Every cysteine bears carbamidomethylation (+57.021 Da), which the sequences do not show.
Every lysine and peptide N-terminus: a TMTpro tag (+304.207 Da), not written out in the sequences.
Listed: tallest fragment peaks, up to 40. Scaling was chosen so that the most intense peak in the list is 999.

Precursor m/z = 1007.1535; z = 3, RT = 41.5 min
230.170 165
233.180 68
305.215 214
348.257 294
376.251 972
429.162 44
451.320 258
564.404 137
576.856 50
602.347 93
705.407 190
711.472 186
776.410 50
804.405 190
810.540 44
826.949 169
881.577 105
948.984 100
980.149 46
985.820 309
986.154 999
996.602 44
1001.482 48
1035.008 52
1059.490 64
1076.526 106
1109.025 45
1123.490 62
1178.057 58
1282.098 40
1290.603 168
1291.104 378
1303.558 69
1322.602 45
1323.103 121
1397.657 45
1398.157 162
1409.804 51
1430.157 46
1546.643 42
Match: APESDM[Oxidation]GDEDQDQERDAVFLK, probability 99%
PTMs: oxidation on M6; Monoisotopic mass: 3018.4374 Da; Precursor error: +0.4 ppm; Intensity explained: 88%; Bond coverage: 14 of 20; Protein: Band 4.1-like protein 1 (Epb41l1, Q9Z2H5); Protein positions: 575-595; Measured neutral mass: 3018.439 Da; Residues the ladder does not order: P2-E3, S4-D5, G7-D8, E9-D10, Q11-D12, Q13-E14
Identified fragments:
451.320 y_1 +K
564.404 y_2 +L
711.472 y_3 +F
810.540 y_4 +V
881.577 y_5 +A
996.602 y_6 +D
576.856 y_7²⁺ +R
1409.804 y_9 +QE
705.407 y_9²⁺
826.949 y_11²⁺ +QD
948.984 y_13²⁺ +ED
1035.008 y_15²⁺ +GD
1322.602 y_20²⁺
376.251 b_1 +A
602.347 b_3 +PE
804.405 b_5 +SD
1123.490 b_8 +M[Oxidation]GD
1290.603 y_20-CH4SO²⁺
1059.490 b_8-CH4SO
1303.558 b_10-CH4SO
1546.643 b_12-CH4SO
348.257 a_1
776.410 a_5
985.820 parent-CH4SO³⁺
1001.482 parent-NH3³⁺
429.162 internal PESD
305.215 tag ion
986.154 parent-CH4SO³⁺+i
1291.104 y_20-CH4SO²⁺+i
1323.103 y_20²⁺+i

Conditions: The sample was prepared from Mus musculus. Proteolysis: trypsin. Spectra were acquired by HCD fragmentation; the instrument was Orbitrap Eclipse.